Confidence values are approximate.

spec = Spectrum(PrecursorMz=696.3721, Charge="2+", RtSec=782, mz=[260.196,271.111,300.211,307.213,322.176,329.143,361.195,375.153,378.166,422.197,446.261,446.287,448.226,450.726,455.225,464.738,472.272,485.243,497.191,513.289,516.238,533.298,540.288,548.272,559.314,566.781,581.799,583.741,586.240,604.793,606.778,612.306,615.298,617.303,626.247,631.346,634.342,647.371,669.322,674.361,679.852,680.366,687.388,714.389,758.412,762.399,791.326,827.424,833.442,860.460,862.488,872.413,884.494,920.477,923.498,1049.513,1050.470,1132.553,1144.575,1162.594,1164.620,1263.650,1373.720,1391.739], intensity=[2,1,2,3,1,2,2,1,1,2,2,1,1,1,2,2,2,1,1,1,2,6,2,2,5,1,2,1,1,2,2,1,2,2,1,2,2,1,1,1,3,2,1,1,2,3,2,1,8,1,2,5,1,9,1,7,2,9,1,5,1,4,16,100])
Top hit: KTIESAQTSADLK (99%)
Modified residues: none
Precursor mass error: -0.5 ppm
Backbone bonds with an ion: 10 of 12
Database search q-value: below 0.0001
Observed mass: 1390.730 Da
Fragment annotation: 260.196 is y2, 375.153 is TSAD internal, 446.261 is y4, 464.738 is b9-18^2+, 472.272 is b4, 533.298 is y5, 559.314 is b5, 566.781 is b11^2+, 581.799 is y11^2+, 617.303 is y6-17, 634.342 is y6, 758.412 is b7, 762.399 is y7, 833.442 is y8, 920.477 is y9, 1049.513 is y10, 1132.553 is b11, 1144.575 is y11-18, 1162.594 is y11, 1263.650 is y12, 1391.739 is precursor

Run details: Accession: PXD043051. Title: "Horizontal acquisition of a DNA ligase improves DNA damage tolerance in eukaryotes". The sample was obtained from Adineta vaga. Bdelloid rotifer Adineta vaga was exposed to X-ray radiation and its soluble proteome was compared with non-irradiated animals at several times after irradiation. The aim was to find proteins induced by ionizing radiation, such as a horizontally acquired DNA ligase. The peptides come from proteins digested with trypsin. Acquisition was done on timsTOF Pro.